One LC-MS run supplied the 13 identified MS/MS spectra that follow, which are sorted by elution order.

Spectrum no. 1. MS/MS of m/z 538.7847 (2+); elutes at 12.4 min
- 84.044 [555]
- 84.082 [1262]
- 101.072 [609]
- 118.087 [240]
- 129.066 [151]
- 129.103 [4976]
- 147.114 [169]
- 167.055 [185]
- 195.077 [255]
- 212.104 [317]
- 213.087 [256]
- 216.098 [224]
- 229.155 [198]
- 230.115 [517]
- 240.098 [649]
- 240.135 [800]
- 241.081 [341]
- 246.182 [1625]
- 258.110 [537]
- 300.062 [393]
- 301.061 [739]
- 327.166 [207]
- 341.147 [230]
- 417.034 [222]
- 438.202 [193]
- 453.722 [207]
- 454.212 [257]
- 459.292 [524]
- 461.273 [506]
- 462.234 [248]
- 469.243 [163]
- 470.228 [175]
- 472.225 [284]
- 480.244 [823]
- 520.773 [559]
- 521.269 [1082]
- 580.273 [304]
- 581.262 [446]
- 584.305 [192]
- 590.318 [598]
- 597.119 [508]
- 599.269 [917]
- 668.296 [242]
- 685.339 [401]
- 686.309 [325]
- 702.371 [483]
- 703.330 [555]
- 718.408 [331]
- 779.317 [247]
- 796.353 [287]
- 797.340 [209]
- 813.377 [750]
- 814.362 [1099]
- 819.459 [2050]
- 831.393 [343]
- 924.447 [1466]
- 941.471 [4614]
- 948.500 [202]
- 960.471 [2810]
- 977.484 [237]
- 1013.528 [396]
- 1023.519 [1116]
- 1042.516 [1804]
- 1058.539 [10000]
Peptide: QETKESQKV [high]
Modifications: none
Chemical formula: C44H77N13O18
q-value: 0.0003
Protein match: DNA replication licensing factor MCM3 (MCM3, P25205)
Fragment matches:
84.044: E-H2O immonium
84.082: K-NH3 immonium
101.072: a1
118.087: y1
229.155: y2-NH3
230.115: a2
240.098: b2-H2O
241.081: b2-NH3
246.182: y2
258.110: b2
341.147: b3-H2O
461.273: y4
469.243: b4-H2O
470.228: b4-NH3
480.244: b8++
590.318: y5
599.269: b5-NH3
686.309: b6-NH3
703.330: b6
718.408: y6
813.377: b7-H2O
814.362: b7-NH3
819.459: y7
831.393: b7
941.471: b8-H2O
948.500: y8

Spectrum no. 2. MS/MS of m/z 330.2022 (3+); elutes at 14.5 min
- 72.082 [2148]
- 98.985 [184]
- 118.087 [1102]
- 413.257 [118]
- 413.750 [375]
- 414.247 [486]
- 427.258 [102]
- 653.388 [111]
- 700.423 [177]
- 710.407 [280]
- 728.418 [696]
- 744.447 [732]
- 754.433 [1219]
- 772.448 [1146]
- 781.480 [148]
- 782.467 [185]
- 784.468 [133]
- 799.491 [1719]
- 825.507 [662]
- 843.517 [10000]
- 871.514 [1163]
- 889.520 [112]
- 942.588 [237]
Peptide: REKRTTVV [fairly high]
Modifications: none
Chemical formula: C41H77N15O13
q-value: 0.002
Protein match: Eukaryotic translation initiation factor 3 subunit E (EIF3E, P60228)
Fragment matches:
72.082: V immonium
118.087: y1
414.247: b3
427.258: b7-H2O++
653.388: b5-H2O
744.447: a6
754.433: b6-H2O
772.448: b6
843.517: a7
871.514: b7

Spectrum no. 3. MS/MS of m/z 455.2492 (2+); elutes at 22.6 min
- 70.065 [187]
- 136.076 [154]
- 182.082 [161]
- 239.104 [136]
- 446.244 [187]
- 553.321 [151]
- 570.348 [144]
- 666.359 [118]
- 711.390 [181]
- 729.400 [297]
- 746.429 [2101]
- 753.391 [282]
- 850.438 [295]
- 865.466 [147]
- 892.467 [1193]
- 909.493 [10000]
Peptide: RSGIRTGY [fairly high]
Modifications: none
Chemical formula: C38H64N14O12
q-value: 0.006
Protein match: Fatty acid synthase (FASN, P49327)
Fragment matches:
136.076: Y immonium
182.082: y1
239.104: y2
446.244: precursor-H2O++
553.321: b5-NH3
570.348: b5
666.359: y6
711.390: b7-NH3
753.391: y7
909.493: precursor

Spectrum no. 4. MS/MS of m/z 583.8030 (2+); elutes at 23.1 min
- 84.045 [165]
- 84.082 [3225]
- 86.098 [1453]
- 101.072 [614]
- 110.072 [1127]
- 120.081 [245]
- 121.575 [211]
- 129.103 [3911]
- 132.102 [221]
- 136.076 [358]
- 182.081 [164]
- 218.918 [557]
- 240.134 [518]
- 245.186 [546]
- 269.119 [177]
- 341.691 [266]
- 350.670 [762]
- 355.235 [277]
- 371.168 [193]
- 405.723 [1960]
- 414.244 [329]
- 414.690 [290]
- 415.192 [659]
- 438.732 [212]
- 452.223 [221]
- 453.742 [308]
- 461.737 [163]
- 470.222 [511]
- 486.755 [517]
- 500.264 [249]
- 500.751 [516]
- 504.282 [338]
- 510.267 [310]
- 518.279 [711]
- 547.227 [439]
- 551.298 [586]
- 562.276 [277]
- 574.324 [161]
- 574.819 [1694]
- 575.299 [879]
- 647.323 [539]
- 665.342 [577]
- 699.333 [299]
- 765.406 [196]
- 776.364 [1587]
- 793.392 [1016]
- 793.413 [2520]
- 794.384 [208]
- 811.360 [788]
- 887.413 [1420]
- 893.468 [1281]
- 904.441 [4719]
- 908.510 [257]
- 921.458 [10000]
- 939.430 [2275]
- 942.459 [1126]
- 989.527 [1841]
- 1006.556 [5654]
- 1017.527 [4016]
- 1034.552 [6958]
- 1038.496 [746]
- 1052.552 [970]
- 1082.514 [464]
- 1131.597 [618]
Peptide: KVYEHTSRF [fairly high]
Modifications: none
Chemical formula: C53H79N15O15
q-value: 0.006
Protein match: Transcriptional regulator ATRX (ATRX, P46100)
Fragment matches:
84.045: E-H2O immonium
84.082: K-NH3 immonium
110.072: H immonium
120.081: F immonium
136.076: Y immonium
470.222: y7++
510.267: y4
647.323: y5
776.364: y6
939.430: y7
1038.496: y8
Probable second peptide in the scan: KERHNQQLI/2 at m/z 583.33, with y1 132.102, y2 245.186, b3 414.244, b5 665.342, y7 908.510, b7 921.458, b8 1034.552

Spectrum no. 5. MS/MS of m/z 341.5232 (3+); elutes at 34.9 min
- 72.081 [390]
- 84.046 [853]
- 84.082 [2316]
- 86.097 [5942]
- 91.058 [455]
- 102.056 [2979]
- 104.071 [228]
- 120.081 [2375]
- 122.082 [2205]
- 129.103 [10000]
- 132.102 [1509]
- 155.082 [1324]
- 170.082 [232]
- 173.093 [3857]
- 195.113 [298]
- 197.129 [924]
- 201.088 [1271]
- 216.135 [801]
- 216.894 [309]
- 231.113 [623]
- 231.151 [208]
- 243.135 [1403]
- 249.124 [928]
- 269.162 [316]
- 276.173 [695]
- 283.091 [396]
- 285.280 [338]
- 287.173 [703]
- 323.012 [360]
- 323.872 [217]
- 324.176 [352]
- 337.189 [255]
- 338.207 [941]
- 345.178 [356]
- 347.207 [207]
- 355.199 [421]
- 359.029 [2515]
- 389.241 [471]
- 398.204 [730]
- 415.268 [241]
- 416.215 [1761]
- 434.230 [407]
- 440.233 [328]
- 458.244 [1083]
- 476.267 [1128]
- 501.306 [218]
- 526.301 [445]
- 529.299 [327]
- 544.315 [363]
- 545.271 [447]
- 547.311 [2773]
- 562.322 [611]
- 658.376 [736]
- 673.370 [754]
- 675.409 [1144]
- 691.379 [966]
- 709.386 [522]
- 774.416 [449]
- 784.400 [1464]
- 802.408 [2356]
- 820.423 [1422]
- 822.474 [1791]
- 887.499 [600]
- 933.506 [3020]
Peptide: AEFKASKEI [high]
Modifications: none
Chemical formula: C46H75N11O15
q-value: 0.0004
Protein match: Abnormal spindle-like microcephaly-associated protein (ASPM, Q8IZT6)
Fragment matches:
84.046: E-H2O immonium
84.082: K-NH3 immonium
86.097: L/I immonium
102.056: E immonium
120.081: F immonium
132.102: y1
173.093: a2
201.088: b2
243.135: y2-H2O
269.162: int KAS-H2O
287.173: int KAS
338.207: y6++
345.178: int SKE
347.207: int FKA
389.241: y3
415.268: int KASK
416.215: int ASKE
458.244: b4-H2O
529.299: y5-H2O
547.311: y5
658.376: y6-NH3
675.409: y6
822.474: y7
933.506: y8-H2O

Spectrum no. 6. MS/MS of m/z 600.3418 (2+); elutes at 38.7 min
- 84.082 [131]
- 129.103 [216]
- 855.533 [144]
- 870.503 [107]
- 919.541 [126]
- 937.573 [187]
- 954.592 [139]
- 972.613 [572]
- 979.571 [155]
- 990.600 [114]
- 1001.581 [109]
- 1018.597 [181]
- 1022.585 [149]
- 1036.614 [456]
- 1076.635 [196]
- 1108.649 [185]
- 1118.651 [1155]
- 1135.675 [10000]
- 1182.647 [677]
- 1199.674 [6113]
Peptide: RM[Oxidation]AFLRKVY [fairly high]
Modifications: oxidation on M2
Chemical formula: C55H90N16O12S
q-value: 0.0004
Protein match: Protein lifeguard 4 (TMBIM4, Q9HC24)
Fragment matches:
84.082: K-NH3 immonium
855.533: b7-CH4SO
919.541: b7
979.571: y8-CH4SO
990.600: a8
1001.581: b8-NH3
1018.597: b8
1199.674: precursor

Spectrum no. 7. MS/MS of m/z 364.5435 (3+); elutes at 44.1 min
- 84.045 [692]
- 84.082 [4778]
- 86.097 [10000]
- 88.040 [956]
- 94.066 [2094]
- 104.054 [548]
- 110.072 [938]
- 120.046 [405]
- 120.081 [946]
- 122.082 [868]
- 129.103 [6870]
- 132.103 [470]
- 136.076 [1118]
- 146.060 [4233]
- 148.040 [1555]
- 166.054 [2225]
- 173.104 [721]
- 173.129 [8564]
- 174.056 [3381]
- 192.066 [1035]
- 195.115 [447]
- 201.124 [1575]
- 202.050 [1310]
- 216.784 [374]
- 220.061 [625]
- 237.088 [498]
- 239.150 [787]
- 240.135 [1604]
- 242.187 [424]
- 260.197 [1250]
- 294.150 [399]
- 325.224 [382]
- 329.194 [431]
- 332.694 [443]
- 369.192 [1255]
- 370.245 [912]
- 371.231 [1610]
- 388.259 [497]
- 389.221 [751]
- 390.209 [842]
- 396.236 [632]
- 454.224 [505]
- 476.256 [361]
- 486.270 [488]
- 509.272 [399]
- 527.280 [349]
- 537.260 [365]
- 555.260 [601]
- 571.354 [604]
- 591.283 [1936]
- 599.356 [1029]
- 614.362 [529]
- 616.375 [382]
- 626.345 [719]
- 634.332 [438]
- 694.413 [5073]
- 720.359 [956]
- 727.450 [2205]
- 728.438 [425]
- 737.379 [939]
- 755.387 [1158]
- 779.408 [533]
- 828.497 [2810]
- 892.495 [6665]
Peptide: KLM[Oxidation]SDLQKL [high]
Modifications: oxidation on M3
Chemical formula: C47H86N12O15S
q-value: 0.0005
Protein match: Pumilio homolog 3 (PUM3, Q15397)
Fragment matches:
84.045: Q-NH3 immonium
84.082: K-NH3 immonium
86.097: L/I immonium
88.040: D immonium
104.054: M immonium
132.103: y1
195.115: b3++
242.187: b2
260.197: y2
325.224: b3-CH4SO
370.245: y3-H2O
371.231: y3-NH3
388.259: y3
389.221: b3
476.256: b4
527.280: b5-CH4SO
591.283: b5
616.375: y5

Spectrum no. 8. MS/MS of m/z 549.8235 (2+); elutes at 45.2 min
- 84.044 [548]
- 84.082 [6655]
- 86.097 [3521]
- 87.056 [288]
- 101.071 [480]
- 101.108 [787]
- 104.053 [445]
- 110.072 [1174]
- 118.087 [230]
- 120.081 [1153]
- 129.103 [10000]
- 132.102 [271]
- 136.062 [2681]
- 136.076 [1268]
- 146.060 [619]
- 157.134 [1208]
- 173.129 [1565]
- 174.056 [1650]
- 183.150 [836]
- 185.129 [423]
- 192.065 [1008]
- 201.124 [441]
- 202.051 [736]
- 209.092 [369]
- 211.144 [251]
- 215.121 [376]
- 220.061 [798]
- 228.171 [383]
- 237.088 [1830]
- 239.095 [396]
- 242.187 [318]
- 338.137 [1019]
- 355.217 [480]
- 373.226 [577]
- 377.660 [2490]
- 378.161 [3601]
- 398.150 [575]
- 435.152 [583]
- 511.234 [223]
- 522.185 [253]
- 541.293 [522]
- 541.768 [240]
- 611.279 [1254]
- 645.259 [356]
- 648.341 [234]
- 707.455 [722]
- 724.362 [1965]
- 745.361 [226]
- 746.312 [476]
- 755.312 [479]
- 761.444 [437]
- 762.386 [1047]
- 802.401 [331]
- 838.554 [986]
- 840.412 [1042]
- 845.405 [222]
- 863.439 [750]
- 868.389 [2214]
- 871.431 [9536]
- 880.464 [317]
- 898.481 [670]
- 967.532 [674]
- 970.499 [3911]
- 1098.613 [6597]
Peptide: MEHLKSLKI [fairly high]
Modifications: none
Chemical formula: C49H87N13O13S
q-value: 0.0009
Protein match: Structural maintenance of chromosomes protein 6 (SMC6, Q96SB8)
Fragment matches:
84.044: E-H2O immonium
84.082: K-NH3 immonium
86.097: L/I immonium
101.108: K immonium
104.053: M immonium
110.072: H immonium
132.102: y1
242.187: y2-H2O
398.150: b3
511.234: b4
838.554: y7
967.532: b8
Probable second peptide in the scan: KVFLGRDTY/2 at m/z 549.80, with b2 228.171, y5 611.279, y6 724.362, y7 871.431, y8 970.499

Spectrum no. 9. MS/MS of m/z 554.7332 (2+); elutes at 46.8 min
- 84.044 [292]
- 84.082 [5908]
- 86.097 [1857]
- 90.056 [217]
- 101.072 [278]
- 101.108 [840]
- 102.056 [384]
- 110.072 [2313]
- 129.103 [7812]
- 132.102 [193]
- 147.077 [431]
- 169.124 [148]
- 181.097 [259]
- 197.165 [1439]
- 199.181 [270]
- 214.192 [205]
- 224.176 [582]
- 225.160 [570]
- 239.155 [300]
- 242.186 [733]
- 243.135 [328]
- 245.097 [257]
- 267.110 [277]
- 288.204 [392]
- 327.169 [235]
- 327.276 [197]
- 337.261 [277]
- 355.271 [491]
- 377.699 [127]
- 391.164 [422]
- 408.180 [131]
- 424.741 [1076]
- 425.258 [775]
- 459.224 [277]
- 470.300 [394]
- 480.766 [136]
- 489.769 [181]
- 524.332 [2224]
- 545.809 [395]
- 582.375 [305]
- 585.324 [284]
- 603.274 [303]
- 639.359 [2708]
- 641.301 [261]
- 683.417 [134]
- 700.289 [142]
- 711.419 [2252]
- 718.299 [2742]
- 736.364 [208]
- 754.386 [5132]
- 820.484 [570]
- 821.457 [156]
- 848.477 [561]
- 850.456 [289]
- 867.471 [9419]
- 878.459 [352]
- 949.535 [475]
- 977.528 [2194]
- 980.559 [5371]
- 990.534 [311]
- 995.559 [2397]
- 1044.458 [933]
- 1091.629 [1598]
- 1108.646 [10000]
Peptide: RMWEDPM[Oxidation]GA [fairly high]
Modifications: oxidation on M7
Chemical formula: C46H69N13O15S2
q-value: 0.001
Protein match: A-kinase anchor protein 8-like (AKAP8L, Q9ULX6)
Fragment matches:
84.044: E-H2O immonium
90.056: y1
102.056: E immonium
147.077: y2
327.169: y4-CH4SO
391.164: y4
408.180: b6++
603.274: b4
700.289: b5-H2O
718.299: b5
Probable second peptide in the scan: KLIDDVHRL/2 at m/z 554.83, with y1 132.102, b2 242.186, y2 288.204, b3 355.271, b4 470.300, y4 524.332, b5 585.324, y5 639.359, y6 754.386, b7 821.457, y7 867.471, y8 980.559

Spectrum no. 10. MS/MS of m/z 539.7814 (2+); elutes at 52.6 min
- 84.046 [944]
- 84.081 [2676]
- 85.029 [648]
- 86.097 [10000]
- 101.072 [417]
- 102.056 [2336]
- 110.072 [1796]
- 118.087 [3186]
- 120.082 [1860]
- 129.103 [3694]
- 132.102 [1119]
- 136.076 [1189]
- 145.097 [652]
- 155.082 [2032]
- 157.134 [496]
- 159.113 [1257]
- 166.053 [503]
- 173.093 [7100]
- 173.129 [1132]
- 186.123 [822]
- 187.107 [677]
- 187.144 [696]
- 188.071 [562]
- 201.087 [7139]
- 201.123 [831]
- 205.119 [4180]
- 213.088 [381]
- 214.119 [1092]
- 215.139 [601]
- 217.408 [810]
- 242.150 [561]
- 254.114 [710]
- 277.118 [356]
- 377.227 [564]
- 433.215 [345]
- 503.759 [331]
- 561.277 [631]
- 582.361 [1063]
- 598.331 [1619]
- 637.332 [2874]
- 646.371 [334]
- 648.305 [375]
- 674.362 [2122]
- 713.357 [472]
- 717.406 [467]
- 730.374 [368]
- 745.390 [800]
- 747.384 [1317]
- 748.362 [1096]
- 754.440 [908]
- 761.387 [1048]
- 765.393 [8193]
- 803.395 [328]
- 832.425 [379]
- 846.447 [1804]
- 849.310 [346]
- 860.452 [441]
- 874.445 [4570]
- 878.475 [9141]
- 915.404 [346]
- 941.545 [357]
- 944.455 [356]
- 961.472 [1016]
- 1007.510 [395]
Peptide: AEIQRFESV [high]
Modifications: none
Chemical formula: C47H75N13O16
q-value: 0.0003
Fragment matches:
84.046: E-H2O immonium
86.097: L/I immonium
101.072: Q immonium
102.056: E immonium
118.087: y1
120.082: F immonium
173.093: a2
187.107: y2-H2O
201.087: b2
205.119: y2
242.150: int IQ
277.118: int FE
561.277: int QRFE
598.331: b5
637.332: y5
747.384: y6-H2O
748.362: y6-NH3
765.393: y6
846.447: a7
874.445: b7
878.475: y7
944.455: b8-NH3
961.472: b8
1007.510: y8

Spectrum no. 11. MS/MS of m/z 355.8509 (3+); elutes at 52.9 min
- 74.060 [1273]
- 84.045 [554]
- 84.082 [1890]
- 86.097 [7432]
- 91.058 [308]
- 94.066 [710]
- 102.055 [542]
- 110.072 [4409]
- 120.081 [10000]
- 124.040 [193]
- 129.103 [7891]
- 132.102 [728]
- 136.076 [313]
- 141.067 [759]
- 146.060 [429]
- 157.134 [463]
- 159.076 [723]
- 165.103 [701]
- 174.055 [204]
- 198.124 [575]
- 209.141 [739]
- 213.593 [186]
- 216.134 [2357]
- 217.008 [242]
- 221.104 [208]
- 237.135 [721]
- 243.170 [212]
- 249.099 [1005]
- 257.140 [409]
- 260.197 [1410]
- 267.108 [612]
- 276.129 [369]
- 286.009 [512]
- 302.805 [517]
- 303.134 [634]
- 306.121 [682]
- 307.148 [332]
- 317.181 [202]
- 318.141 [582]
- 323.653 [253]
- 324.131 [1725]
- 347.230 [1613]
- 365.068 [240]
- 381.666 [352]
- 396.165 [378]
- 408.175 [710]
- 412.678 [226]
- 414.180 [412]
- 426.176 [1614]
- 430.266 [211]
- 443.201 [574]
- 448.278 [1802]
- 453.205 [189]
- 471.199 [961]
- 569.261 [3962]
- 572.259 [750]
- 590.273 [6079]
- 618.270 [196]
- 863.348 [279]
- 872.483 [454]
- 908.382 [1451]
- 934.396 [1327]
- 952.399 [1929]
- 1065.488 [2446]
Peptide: GEHFFTSKI [high]
Modifications: none
Chemical formula: C50H72N12O14
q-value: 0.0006
Protein match: Plexin-A1 (PLXNA1, Q9UIW2)
Fragment matches:
74.060: T immonium
84.045: E-H2O immonium
84.082: K-NH3 immonium
86.097: L/I immonium
102.055: E immonium
110.072: H immonium
120.081: F immonium
132.102: y1
159.076: a2
243.170: y2-NH3
260.197: y2
306.121: b3-H2O
317.181: int TSK
324.131: b3
347.230: y3
396.165: int EHF-H2O
414.180: int EHF
430.266: y4-H2O
443.201: a4
448.278: y4
471.199: b4
590.273: a5
618.270: b5

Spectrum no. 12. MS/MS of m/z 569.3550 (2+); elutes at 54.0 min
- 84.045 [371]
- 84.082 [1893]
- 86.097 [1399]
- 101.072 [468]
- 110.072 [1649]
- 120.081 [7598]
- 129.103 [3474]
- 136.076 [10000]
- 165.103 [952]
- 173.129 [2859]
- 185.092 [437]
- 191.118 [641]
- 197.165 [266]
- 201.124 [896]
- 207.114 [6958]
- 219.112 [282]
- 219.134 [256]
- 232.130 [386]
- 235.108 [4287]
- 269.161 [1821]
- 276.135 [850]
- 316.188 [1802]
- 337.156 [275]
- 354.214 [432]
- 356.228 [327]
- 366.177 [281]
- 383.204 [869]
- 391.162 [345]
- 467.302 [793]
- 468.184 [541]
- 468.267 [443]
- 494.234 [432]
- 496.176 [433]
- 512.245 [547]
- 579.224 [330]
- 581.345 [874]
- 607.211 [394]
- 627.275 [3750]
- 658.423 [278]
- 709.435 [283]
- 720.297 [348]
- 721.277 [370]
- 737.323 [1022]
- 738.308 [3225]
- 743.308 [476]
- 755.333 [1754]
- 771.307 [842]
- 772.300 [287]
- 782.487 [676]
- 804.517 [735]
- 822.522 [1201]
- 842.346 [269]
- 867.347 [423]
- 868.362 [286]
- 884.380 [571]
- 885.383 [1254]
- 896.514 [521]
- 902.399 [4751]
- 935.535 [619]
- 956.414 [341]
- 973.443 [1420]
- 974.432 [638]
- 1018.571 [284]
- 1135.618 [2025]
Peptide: KINPQKLPSL [fairly high]
Modifications: none
Chemical formula: C52H92N14O14
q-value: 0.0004
Protein match: AP-3 complex subunit mu-2 (AP3M2, P53677)
Fragment matches:
84.045: Q-NH3 immonium
84.082: K-NH3 immonium
86.097: L/I immonium
101.072: Q immonium
201.124: y2-H2O
219.134: y2
316.188: y3
356.228: b3
581.345: b5
709.435: b6
782.487: y7
804.517: b7-H2O
822.522: b7
896.514: y8
Probable second peptide in the scan: YAFQDENHL/2 at m/z 568.76, with b2 235.108, y2 269.161, y3 383.204, y4 512.245, y5 627.275, y6 755.333, y7 902.399, y8 973.443

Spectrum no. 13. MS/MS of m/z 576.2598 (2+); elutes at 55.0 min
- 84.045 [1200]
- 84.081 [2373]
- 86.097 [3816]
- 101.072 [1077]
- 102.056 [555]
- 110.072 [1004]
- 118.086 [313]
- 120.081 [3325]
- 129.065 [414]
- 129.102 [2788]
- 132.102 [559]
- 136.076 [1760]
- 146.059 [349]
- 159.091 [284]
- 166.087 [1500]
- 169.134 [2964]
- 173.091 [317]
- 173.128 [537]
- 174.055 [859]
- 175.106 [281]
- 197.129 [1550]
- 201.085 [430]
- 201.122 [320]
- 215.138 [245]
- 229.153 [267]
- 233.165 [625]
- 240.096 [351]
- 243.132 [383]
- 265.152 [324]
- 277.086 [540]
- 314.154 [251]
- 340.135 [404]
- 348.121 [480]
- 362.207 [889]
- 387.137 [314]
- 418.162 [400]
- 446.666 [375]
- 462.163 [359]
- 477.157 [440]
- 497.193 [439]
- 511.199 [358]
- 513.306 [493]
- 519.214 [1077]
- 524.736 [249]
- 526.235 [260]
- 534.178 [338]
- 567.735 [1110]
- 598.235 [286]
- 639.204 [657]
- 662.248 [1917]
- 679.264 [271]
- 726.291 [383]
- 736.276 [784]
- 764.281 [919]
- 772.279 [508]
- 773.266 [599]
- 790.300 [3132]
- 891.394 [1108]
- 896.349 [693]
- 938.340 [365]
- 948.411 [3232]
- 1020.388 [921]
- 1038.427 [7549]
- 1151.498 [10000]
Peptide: AEM[Oxidation]EGQQPVF [high]
Modifications: oxidation on M3
Chemical formula: C49H74N12O18S
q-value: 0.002
Protein match: Sec1 family domain-containing protein 2 (SCFD2, Q8WU76)
Fragment matches:
84.045: E-H2O immonium
101.072: Q immonium
102.056: E immonium
120.081: F immonium
166.087: y1
173.091: a2
201.085: b2
265.152: y2
348.121: b3
362.207: y3
462.163: int M[Oxidation]EGQ
477.157: b4
534.178: b5
567.735: precursor-NH3++
662.248: b6
772.279: b7-H2O
773.266: b7-NH3
790.300: b7
1151.498: precursor

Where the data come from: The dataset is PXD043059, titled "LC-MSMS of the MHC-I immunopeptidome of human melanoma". The sample was taken from Homo sapiens. Conditions of this sample: extract: MHC class I immunoprecipitated peptides. Digestion protocol: none (no protease). For these measurements the instrument was orbitrap.